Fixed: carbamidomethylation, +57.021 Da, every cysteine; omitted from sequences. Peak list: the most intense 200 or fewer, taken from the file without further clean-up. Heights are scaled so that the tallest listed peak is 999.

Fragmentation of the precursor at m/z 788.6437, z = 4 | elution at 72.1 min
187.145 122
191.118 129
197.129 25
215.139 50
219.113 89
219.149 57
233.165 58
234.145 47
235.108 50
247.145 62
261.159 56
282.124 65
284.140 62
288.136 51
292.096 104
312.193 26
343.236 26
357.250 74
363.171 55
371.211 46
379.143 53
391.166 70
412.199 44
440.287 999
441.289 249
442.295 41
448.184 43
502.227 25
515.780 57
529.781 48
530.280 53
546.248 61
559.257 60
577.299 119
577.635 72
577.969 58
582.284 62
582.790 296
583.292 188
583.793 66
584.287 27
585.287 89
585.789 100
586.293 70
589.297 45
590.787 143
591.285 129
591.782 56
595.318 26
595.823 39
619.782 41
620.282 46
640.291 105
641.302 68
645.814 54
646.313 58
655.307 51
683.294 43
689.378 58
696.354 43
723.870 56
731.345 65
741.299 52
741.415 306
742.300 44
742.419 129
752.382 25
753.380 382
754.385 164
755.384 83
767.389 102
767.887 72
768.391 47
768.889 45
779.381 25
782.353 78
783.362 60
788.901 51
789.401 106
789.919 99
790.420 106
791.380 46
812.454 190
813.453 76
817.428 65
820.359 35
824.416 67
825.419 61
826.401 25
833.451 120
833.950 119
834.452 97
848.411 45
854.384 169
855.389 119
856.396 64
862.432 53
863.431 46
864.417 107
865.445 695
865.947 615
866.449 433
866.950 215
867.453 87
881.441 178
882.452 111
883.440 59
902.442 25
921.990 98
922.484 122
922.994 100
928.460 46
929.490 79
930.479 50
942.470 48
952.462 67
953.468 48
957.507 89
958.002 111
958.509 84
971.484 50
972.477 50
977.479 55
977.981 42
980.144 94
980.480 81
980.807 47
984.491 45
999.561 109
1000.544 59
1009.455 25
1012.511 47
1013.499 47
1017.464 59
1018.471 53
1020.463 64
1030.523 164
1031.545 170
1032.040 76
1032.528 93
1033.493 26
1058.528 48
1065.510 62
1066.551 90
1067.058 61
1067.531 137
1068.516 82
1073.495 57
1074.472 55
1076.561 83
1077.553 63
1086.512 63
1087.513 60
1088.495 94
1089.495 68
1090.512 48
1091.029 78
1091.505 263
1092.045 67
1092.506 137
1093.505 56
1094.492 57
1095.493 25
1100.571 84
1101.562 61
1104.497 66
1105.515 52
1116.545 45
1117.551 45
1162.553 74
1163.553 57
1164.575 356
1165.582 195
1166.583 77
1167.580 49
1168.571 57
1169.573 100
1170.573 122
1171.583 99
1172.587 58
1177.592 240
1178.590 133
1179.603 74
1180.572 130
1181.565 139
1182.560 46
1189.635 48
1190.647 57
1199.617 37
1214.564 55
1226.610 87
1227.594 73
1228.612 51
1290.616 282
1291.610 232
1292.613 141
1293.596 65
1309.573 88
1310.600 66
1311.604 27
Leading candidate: GSM[Oxidation]VGPFQEAAFALPVSGM[Oxidation]DKPVFTDPPVK
Confidence: 0.90
Next best: none
Molecular formula: C143H219N33O43S2
Error: +1.6 ppm
Measured neutral mass: 3150.546 Da
Residues the ladder does not order: G1-M3, P6-Q8, E9-A10, A11-F12, P15-V16, G18-K21, P22-D26, P28-K30
Marked peaks:
b3: 292.096
y3: 343.236
a4: 363.171
b4: 391.166
y4: 440.287
y4 13C: 441.289
y4 13C2: 442.295
b5: 448.184
PFQE internal: 502.227
y16(3+): 577.299
y16(3+) 13C: 577.635
y16(3+) 13C2: 577.969
y13(2+): 723.870
y14(2+): 767.389
y14(2+) 13C: 767.887
y14(2+) 13C2: 768.391
y14(2+) 13C3: 768.889
b8: 820.359
y16-CH4SO(2+): 833.451
y16-CH4SO(2+) 13C: 833.950
y16-CH4SO(2+) 13C2: 834.452
y16(2+): 865.445
y16(2+) 13C: 865.947
y16(2+) 13C2: 866.449
y16(2+) 13C3: 866.950
y17(2+): 921.990
y17(2+) 13C: 922.484
y18(2+): 957.507
y18(2+) 13C: 958.002
y18(2+) 13C2: 958.509
y9: 999.561
y20(2+): 1066.551
y20(2+) 13C: 1067.058
b25-NH3(2+): 1290.616

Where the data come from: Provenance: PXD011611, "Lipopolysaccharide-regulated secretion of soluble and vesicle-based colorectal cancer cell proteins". In terms of species, the sample is from Homo sapiens. Sample conditions: health: colorectal cancer. Enzyme: trypsin. MS2 spectra: HCD, acquired on Q Exactive.